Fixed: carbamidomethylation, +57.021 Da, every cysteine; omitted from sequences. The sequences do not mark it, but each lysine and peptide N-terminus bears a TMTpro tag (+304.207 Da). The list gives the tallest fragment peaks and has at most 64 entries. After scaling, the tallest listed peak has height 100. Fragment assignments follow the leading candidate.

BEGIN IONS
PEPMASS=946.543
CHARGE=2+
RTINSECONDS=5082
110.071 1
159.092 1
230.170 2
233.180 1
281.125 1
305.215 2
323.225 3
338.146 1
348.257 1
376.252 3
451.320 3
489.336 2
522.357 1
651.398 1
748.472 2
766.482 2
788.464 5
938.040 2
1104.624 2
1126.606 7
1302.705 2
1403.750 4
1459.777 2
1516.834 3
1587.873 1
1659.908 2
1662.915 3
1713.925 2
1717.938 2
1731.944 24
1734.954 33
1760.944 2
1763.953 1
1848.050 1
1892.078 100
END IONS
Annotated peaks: {"305.215": "cleaved tag", "348.257": "a1", "376.252": "b1", "451.320": "y1", "489.336": "b2", "522.357": "y2", "748.472": "y4-H2O", "766.482": "y4", "1126.606": "b9", "1302.705": "y10", "1403.750": "y11", "1516.834": "y12", "1892.078": "precursor"}
Proposed peptide: AITGASLADIMAK plus a sodium ion in place of a proton (+21.982 Da), site not determined
Match confidence: 40%
Also possible: something else (60%)

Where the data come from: Organism of origin: Rattus norvegicus. The sample: material: hippocampus; time: aged (70 weeks old at start); tmt mix: ethanol gavage and water gavage rats; fraction: 15. Enzyme used for proteolysis: trypsin. For these measurements the instrument was Q Exactive HF.